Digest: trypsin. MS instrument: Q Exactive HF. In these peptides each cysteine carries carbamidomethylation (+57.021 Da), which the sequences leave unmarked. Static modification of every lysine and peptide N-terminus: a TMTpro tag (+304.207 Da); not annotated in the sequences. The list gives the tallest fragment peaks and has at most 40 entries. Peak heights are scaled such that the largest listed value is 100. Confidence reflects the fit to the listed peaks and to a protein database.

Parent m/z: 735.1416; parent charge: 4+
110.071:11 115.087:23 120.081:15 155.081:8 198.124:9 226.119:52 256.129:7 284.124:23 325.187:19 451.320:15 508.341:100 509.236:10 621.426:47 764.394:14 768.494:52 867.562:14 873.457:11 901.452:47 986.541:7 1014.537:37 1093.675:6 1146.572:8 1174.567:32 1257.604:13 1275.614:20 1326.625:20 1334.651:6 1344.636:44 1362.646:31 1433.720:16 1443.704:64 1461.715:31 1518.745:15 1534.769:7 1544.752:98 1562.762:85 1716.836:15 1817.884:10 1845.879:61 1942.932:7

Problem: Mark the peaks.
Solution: y1+ at 451.320 | y2+ at 508.341 | y3+ at 621.426 | y4+ at 768.494 | y5+ at 867.562 | b4+ at 764.394 | b5+ at 901.452 | b6+ at 1014.537 | b7+ at 1174.567 | b8+ at 1275.614 | b9+ at 1362.646 | b10+ at 1461.715 | b11+ at 1562.762 | b13+ at 1716.836 | b14+ at 1845.879 | b15+ at 1942.932 | b8-H2O+ at 1257.604 | b9-H2O+ at 1344.636 | b10-H2O+ at 1443.704 | b11-H2O+ at 1544.752 | a5+ at 873.457 | a6+ at 986.541 | a7+ at 1146.572 | a9+ at 1334.651 | a10+ at 1433.720 | a11+ at 1534.769 | a14+ at 1817.884 | int. PG at 155.081 | int. PQ-CO at 198.124 | int. PQ at 226.119 | int. TPG at 256.129 | int. PGE at 284.124 | int. PQV at 325.187 | int. PGEPQ at 509.236 | imm(H) at 110.071 | imm(F) at 120.081

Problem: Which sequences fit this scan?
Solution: IEGCHICTSVTPGEPQVFLGK
Certainty: very strong, 99%